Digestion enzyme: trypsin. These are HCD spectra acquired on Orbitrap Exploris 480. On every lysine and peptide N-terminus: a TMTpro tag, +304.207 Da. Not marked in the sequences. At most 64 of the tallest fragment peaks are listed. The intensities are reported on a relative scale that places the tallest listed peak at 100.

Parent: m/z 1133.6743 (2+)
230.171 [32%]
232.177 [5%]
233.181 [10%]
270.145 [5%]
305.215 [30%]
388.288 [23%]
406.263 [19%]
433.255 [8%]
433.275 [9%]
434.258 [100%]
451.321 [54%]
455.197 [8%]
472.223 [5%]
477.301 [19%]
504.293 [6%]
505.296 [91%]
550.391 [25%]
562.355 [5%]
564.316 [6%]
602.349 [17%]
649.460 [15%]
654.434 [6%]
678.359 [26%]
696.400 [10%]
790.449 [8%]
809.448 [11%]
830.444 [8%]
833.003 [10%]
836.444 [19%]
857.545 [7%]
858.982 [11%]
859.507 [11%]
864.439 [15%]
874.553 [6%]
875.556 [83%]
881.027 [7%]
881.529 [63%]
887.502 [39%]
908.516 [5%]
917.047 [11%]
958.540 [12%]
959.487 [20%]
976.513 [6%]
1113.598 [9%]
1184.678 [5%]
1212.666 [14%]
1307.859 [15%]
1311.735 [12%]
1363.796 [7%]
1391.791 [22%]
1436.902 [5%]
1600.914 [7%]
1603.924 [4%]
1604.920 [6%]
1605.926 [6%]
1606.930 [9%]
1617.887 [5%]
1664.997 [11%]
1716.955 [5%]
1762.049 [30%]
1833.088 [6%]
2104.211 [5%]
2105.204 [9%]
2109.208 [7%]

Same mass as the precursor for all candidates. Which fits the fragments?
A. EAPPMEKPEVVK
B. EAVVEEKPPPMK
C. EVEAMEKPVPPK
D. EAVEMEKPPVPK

EAPPMEKPEVVK, listed as A. The b and y ions that match come to 25 for A, 8 for B, 6 for C and 9 for D.

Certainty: 99%
Peak labels: 305.215 [tag ion]; 406.263 [a(1)]; 434.258 [b(1)]; 451.321 [y(1)]; 455.197 [PPME internal]; 477.301 [a(2)]; 505.296 [b(2)]; 550.391 [y(2)]; 562.355 [EK internal]; 602.349 [b(3)]; 649.460 [y(3)]; 654.434 [y(6) 2+]; 696.400 [b(7) 2+]; 790.449 [PMEK internal]; 809.448 [b(9) 2+]; 830.444 [b(5)]; 833.003 [y(9) 2+]; 857.545 [y(5)-H2O]; 858.982 [b(10) 2+]; 875.556 [y(5)]; 881.529 [y(10) 2+]; 887.502 [PPMEK internal]; 908.516 [b(11) 2+]; 917.047 [y(11) 2+]; 959.487 [b(6)]; 1307.859 [y(6)]; 1363.796 [a(7)]; 1391.791 [b(7)]; 1436.902 [y(7)]; 1617.887 [b(9)]; 1664.997 [y(9)]; 1716.955 [b(10)]; 1762.049 [y(10)]; 1833.088 [y(11)]